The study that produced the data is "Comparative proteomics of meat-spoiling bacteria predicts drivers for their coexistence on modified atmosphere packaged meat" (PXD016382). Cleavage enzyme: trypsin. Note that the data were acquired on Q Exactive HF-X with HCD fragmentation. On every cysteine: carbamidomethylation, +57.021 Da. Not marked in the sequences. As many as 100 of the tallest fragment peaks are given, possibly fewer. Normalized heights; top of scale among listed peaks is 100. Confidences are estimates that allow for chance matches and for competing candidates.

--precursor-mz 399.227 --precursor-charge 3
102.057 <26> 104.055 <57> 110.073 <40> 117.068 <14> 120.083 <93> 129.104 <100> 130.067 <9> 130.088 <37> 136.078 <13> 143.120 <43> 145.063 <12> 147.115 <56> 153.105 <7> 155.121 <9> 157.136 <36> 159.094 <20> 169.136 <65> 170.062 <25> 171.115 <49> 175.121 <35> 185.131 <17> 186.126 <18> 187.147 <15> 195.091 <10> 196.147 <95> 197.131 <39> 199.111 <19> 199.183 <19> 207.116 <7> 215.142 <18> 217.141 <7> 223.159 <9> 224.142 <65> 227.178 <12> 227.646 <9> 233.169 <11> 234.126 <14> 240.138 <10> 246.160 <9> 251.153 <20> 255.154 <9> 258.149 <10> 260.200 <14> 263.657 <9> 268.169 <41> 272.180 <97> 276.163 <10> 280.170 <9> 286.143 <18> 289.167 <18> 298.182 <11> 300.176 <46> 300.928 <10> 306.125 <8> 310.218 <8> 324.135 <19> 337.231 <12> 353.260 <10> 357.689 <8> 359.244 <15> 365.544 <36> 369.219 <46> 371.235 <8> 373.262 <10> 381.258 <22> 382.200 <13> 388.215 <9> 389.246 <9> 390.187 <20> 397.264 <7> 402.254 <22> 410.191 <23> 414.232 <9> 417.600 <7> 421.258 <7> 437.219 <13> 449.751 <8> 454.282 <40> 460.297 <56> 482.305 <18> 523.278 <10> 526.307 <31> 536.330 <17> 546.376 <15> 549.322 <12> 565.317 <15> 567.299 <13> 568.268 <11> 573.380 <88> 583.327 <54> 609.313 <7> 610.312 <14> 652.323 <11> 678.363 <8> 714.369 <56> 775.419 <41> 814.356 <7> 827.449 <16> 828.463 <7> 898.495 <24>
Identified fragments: 102.057: immonium E | 104.055: immonium M | 110.073: immonium H | 129.104: y1-H2O | 130.088: y1-NH3 | 147.115: y1 | 171.115: a2 | 199.111: b2 | 227.646: y4++ | 260.200: y2 | 268.169: int. PVA | 280.170: b3-H2O | 298.182: b3 | 306.125: int. EGH-H2O | 324.135: int. EGH | 357.689: y6++ | 365.544: y10+++ | 369.219: b4 | 381.258: int. PVAI | 397.264: y3 | 414.232: y7++ | 437.219: int. EGHL | 449.751: y8++ | 454.282: y4 | 482.305: b5 | 565.317: y5-H2O | 583.327: y5 | 714.369: y6 | 827.449: y7 | 898.495: y8
Leading candidate: TPVAIMEGHLK
P(correct): 99%
Mods: none
Bond coverage: 10 of 10
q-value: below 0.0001
Precursor neutral mass: 1194.659 Da
Order not fixed by the main ion series: none
Another precursor seems to contribute: GSFKPEFLNR/3 at m/z 398.89, with 145.063: b2 | 175.121: y1 | 289.167: y2 | 402.254: y3 | 549.322: y4 | 678.363: y5 | 775.419: y6